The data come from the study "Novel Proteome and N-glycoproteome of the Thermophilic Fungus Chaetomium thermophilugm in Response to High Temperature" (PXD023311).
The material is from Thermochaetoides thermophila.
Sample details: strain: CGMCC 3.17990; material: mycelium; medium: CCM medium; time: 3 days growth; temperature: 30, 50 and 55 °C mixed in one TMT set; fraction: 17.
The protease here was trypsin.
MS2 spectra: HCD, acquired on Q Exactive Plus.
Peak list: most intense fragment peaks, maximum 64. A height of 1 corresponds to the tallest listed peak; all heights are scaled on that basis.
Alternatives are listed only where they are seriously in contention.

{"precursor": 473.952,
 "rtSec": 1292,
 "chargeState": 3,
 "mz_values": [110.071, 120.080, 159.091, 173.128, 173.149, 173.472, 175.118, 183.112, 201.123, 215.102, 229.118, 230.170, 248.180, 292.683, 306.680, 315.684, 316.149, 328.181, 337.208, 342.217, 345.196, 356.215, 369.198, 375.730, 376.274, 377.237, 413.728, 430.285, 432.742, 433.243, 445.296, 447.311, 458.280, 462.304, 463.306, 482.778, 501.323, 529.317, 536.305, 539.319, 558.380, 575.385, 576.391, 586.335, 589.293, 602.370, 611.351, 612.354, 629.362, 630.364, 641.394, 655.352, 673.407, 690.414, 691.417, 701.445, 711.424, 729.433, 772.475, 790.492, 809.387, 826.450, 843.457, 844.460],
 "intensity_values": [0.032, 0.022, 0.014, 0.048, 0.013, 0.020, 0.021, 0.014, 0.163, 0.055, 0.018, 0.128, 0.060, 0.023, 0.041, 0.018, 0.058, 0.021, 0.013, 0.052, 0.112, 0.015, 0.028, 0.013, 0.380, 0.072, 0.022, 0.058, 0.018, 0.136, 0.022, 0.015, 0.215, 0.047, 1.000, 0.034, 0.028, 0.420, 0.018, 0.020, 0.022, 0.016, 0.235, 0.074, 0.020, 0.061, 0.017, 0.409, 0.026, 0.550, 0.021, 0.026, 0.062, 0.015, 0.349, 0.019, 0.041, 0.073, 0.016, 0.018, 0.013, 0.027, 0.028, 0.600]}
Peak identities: 463.306 is y2+, 844.460 is b6+, 630.364 is b4+, 529.317 is b3+, 612.354 is b4-H2O+, 376.274 is y1+, 691.417 is y4+, 576.391 is y3+, 458.280 is b2+, 201.123 is internal TV, 230.170 is whole tag, 345.196 is b1+, 729.433 is b5+, 673.407 is y4-H2O+, 602.370 is a4+, 430.285 is a2+, 316.149 is internal TVD, 215.102 is internal VD, 173.128 is internal TV-CO, 711.424 is b5-H2O+, 501.323 is a3+, 826.450 is b6-H2O+, 445.296 is y2-H2O+, 558.380 is y3-H2O+, 790.492 is y5+, 229.118 is internal DL, 772.475 is y5-H2O+, 183.112 is internal TV-H2O, 337.208 is y4-H2O++
Candidate: (+229.16)-DIATVDLSK(+229.16)
Confidence: very strong
PTMs: a TMT 6/10/11-plex tag on the N-terminus and a TMT 6/10/11-plex tag on K9
Chemical formula: C57[13C]8H112N12[15N]2O20
Share of listed intensity explained: 83%
Bonds covered: 8 of 8
Source protein: Putative UPF0619 GPI-anchored membrane protein (CTHT_0072360, G0SFW3)
Neutral mass: 1418.834 Da
Residues the ladder does not order: none